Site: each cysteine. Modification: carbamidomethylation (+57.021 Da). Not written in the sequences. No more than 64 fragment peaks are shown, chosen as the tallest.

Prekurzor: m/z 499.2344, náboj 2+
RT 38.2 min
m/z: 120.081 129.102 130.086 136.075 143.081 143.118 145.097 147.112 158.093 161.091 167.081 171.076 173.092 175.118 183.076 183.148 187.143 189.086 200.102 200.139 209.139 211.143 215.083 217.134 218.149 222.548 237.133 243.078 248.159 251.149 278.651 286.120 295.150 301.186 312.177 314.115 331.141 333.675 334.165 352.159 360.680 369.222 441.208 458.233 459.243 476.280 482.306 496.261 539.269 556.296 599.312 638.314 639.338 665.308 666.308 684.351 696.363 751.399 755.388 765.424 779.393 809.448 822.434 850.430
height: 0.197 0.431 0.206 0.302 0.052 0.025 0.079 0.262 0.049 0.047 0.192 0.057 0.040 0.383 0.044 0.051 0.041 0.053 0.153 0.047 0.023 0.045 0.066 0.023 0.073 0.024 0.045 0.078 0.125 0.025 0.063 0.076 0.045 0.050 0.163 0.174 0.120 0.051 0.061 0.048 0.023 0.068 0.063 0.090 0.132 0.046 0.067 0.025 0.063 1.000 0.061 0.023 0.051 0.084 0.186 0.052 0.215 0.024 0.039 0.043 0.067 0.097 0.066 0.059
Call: [Gln->pyro-Glu]-QMAQPFHR
Match probability: 0.99
PTMs: cyclisation to pyroglutamate on the N-terminus; Chemical formula: C44H64N14O11S; Calculated monoisotopic mass: 996.4600 Da; Precursor mass error: -5.7 ppm; Explained intensity: 41%; Backbone bonds with an ion: 6 of 7; Observed mass: 996.454 Da
Fragment matches: 120.08: imm F | 158.09: y1-NH3 | 175.12: y1 | 215.08: a2 | 243.08: b2 | 278.65: y4++ | 286.12: a3 | 295.15: y2-NH3 | 312.18: y2 | 314.12: b3 | 331.14: internal MAQ | 334.17: y5-NH3++ | 459.24: y3 | 539.27: y4-NH3 | 556.30: y4 | 684.35: y5 | 755.39: y6

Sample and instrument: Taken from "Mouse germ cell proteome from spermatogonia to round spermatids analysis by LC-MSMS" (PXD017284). Sample organism: Mus musculus. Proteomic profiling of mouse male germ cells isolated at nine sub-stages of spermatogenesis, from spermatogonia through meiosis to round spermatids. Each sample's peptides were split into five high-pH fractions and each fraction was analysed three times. Sample conditions: material: male germ cells; fraction: fraction 4. Proteins were cut into peptides with trypsin. Spectra were acquired by HCD fragmentation; the instrument was Q Exactive HF.